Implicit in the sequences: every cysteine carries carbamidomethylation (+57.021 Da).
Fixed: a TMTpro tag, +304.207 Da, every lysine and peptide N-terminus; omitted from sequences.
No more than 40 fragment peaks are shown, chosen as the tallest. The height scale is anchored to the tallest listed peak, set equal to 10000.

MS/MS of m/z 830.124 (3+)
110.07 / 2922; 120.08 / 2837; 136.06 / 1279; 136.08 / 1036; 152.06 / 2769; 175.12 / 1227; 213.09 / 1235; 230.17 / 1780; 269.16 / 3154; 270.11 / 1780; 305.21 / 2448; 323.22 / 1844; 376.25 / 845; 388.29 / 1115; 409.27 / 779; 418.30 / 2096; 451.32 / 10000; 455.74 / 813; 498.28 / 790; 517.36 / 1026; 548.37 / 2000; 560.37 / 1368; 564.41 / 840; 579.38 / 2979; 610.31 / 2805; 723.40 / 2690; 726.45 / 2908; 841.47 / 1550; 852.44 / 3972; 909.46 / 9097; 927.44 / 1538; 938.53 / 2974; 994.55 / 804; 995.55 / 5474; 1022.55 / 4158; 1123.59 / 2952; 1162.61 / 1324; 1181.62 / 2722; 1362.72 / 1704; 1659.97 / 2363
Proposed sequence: SW(diox)IEGLTGLSIGPDFQK (confidence 90%)
Chemical formula: C101[13C]14H180N22[15N]4O34
Backbone bonds with an ion: 12 of 16
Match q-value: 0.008
Stretches of unproven order: S1-W2, G8-I11
Peaks accounted for: 120.08 -> immonium F, 213.09 -> int PD, 270.11 -> int GPD, 305.21 -> intact tag, 451.32 -> y1, 498.28 -> y6++, 579.38 -> y2, 610.31 -> b2, 723.40 -> b3, 726.45 -> y3, 841.47 -> y4, 852.44 -> b4, 909.46 -> b5, 938.53 -> y5, 994.55 -> a6, 995.55 -> y6, 1022.55 -> b6, 1123.59 -> b7, 1162.61 -> b8-H2O, 1362.72 -> b10-H2O

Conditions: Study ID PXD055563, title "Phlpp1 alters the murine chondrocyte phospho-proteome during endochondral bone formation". Biological source: Mus musculus. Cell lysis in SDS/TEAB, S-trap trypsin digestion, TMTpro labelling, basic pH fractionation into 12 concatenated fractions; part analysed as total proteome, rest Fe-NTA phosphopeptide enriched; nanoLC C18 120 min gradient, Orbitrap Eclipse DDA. The sample: material: chondrocytes; extract: phosphopeptide enriched (Fe-NTA); fraction: 07. The proteins underwent trypsin digestion.